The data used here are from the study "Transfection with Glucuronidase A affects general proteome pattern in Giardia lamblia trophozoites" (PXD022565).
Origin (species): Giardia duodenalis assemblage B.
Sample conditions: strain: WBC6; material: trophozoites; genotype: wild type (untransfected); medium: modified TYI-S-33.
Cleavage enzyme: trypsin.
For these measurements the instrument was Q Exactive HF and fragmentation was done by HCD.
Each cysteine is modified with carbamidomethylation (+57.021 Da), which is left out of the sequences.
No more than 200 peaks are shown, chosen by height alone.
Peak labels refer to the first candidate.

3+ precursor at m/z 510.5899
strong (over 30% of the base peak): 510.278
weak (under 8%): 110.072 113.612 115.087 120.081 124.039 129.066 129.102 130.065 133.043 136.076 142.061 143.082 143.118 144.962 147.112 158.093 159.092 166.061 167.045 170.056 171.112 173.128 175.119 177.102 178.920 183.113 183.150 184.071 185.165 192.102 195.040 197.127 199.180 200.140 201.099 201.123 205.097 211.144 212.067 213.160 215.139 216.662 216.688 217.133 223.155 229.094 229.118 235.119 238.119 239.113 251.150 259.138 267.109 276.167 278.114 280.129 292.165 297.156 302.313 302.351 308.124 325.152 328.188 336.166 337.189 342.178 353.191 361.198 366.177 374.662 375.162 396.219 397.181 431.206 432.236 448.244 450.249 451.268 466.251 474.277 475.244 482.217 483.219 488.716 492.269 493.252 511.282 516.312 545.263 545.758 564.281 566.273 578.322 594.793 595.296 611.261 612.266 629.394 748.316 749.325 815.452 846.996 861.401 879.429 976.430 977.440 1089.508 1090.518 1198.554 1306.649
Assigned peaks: 175.119 y_1, 229.094 b_2, 611.261 y_4, 110.072 immonium H, 120.081 immonium F, 748.316 y_5, 212.067 b_2-NH3, 976.430 y_7, 482.217 y_3, 545.263 y_8 2+, 431.206 y_6 2+, 328.188 int(VLD), 374.662 y_5 2+, 861.401 y_6, 342.178 b_3, 1089.508 y_8, 325.152 b_3-NH3, 594.793 y_9 2+, 201.099 a_2, 749.325 y_5 isotope, 375.162 y_5 2+ isotope, 488.716 y_7 2+, 977.440 y_7 isotope, 158.093 y_1-NH3, 366.177 int(DLH), 1090.518 y_8 isotope, 612.266 y_4 isotope, 595.296 y_9 2+ isotope, 483.219 y_3 isotope, 133.043 immonium C(cam)
Match: NNIVLDLHEFCR [0.99]
PTMs: only the fixed ones
Chemical formula: C66H104N20O20S
Monoisotopic mass: 1528.7456 Da
Precursor mass error: +1.5 ppm
Intensity explained: 25%
Cleavages seen: 9 of 11
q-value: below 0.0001
Residues the ladder does not order: F10-C11